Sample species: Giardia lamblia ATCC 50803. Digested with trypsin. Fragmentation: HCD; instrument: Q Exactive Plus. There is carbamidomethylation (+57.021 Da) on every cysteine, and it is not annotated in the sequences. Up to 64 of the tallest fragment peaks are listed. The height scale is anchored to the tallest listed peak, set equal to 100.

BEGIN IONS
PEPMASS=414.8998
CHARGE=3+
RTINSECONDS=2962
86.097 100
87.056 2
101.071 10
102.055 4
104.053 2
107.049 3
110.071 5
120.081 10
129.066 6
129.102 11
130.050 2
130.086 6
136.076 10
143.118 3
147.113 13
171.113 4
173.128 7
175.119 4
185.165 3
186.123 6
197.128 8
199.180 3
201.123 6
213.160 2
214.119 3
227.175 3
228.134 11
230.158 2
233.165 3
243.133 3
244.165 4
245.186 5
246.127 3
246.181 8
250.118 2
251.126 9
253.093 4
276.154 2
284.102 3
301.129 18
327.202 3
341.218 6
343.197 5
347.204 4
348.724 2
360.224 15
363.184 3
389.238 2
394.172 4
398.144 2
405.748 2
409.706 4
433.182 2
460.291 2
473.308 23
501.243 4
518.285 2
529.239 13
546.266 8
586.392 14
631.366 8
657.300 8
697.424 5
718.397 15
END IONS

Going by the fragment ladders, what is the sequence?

Given a precursor m/z of 414.8998 and a charge of 3+, the neutral mass equals 1241.678 Da.

For the y series, read from the C-terminus and start from water plus a proton (19.018):
y1 147.113: +128.095 = K
y2 246.181: +99.068 = V
y3 360.224: +114.043 = N
y4 473.308: +113.084 = L/I
y5 586.392: +113.084 = L/I
Subtract the last y ion from the whole peptide (MH+): 656.29 = a stretch of undetermined residues

From a start of one proton (1.007), the b ions read from the N-terminal end:
b2 301.129: +300.122 = tentatively H + Y, or N + W, order unknown
b4 529.239: +228.110 = tentatively D + L/I, or E + V, or M + P, order unknown
b5 657.300: +128.061 = Q

Sequence with mass gaps: [300.122][228.110]QLLNVK. L is written for L/I.

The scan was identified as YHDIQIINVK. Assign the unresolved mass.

300.122: YH, 300.122 by calculation
228.110: DI, 228.111 by calculation
Whole peptide: calculated 1241.677 Da, measured 1241.678.

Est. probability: 99%
Matched peaks:
y1: 147.113
y2: 246.181
y3: 360.224
y4: 473.308
y5: 586.392
b2: 301.129
b4: 529.239
b5: 657.300
y1-18: 129.102
y1-17: 130.086
y3-17: 343.197
y6-17: 697.424
b3-18: 398.144
a4: 501.243
int NV-28: 186.123
int II-28: 199.180
int NV: 214.119
int II: 227.175
int IN: 228.134
int HD: 253.093
int INV: 327.202
int IIN: 341.218
immonium L/I: 86.097
immonium N: 87.056
immonium Q: 101.071
immonium H: 110.071
immonium Y: 136.076